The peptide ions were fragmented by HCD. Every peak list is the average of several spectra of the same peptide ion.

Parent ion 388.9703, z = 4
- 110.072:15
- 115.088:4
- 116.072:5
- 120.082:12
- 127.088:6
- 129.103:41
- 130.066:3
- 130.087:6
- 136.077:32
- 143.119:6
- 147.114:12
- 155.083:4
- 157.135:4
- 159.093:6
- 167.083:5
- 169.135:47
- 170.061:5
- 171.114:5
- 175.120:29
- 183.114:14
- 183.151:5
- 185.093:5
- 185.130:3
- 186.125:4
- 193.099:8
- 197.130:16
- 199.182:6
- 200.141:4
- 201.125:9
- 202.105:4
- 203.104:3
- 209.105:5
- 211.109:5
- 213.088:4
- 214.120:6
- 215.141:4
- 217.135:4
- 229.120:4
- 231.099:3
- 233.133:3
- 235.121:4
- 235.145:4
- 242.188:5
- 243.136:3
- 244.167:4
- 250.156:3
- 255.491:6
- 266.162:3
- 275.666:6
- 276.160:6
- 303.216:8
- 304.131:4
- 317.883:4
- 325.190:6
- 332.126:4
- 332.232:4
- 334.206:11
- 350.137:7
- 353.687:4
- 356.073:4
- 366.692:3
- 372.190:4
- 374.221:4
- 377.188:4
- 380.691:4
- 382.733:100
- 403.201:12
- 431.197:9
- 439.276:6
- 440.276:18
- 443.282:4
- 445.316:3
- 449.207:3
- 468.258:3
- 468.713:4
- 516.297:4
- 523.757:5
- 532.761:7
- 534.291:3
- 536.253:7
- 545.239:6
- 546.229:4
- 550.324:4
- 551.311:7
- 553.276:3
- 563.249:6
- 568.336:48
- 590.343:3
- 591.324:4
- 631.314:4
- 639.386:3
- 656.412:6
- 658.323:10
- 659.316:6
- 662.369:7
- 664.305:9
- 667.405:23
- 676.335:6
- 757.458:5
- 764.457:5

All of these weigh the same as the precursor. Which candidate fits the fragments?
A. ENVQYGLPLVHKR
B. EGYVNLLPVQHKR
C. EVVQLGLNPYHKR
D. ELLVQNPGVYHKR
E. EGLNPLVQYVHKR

Answer: B
Matches among the b and y ions: 3 for A, 14 for B, 4 for C, 4 for D and 3 for E.

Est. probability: 0.99
Peak identities: y1+ 175.12, y2+ 303.22, y3+ 440.28, y4+ 568.34, y5+ 667.41, y5++ 334.21, y6+ 764.46, y6++ 382.73, y6+++ 255.49, y7++ 439.28, b3+ 350.14, b4+ 449.21, b5+ 563.25, b6+ 676.34, y4-H2O+ 550.32, y4-NH3+ 551.31, y4-NH3++ 276.16, y6-NH3++ 374.22, b3-H2O+ 332.13, b4-H2O+ 431.20, b5-H2O+ 545.24, b5-NH3+ 546.23, b6-H2O+ 658.32, internal PV-CO 169.14, internal VN-CO 186.13, internal PV 197.13, internal VN 214.12, internal HK 266.16, internal PVQ 325.19, internal YVN 377.19, internal PVQHK 590.34, H immonium 110.07, Y immonium 136.08, b6-H2O+ 13C 659.32